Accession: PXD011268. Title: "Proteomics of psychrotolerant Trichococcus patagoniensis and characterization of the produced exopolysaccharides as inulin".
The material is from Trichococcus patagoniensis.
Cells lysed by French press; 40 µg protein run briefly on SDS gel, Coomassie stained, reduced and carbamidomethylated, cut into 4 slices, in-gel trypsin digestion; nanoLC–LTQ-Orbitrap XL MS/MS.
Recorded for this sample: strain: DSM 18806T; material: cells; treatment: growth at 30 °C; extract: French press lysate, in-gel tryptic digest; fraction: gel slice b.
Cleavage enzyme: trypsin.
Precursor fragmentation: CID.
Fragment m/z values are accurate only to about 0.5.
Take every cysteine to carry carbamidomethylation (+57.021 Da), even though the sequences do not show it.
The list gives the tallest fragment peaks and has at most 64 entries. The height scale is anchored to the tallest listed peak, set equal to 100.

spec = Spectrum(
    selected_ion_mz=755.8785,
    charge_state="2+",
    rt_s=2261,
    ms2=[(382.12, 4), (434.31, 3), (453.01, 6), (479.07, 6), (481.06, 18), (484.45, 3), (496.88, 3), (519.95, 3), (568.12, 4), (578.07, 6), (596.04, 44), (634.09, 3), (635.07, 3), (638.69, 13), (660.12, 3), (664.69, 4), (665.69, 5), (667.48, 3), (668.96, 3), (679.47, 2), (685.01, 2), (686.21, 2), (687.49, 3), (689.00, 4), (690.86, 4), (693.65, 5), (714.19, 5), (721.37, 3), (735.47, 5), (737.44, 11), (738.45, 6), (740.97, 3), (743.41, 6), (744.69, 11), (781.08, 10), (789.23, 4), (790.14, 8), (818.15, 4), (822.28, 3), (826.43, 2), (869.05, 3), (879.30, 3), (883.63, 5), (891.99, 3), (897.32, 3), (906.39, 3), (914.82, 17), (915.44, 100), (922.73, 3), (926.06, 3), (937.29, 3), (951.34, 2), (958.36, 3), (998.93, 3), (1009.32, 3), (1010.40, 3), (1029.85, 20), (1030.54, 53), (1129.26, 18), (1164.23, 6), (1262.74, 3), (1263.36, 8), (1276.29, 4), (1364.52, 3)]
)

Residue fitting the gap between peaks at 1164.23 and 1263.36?
Taking the difference yields 99.13, in agreement with valine (V), residue mass 99.07.

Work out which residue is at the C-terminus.
K (lysine).

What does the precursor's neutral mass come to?
1509.742 Da; that is (m/z − 1.00728) times 2.

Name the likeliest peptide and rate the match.
FSFVDPEGGDLVTK
Assignment confidence: 99%

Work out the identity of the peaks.
y9 at 915.44; y10 at 1030.54; b5 at 596.04; b4 at 481.06; y11 at 1129.26; y12++ at 638.69; b12 at 1263.36; b5-H2O at 578.07; a4 at 453.01; b11 at 1164.23; a5 at 568.12; b3 at 382.12; y8 at 818.15; b13 at 1364.52; b7 at 822.28; y9-H2O at 897.32; b8 at 879.30

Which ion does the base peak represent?
You are looking at y9 at m/z 915.44, which corresponds to the last 9 residues (PEGGDLVTK), charge 1+.

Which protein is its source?
Cell division protein FtsA (ftsA, A0A2T5IR26), residues 241 to 254.

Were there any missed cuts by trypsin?
Missed cleavages: none.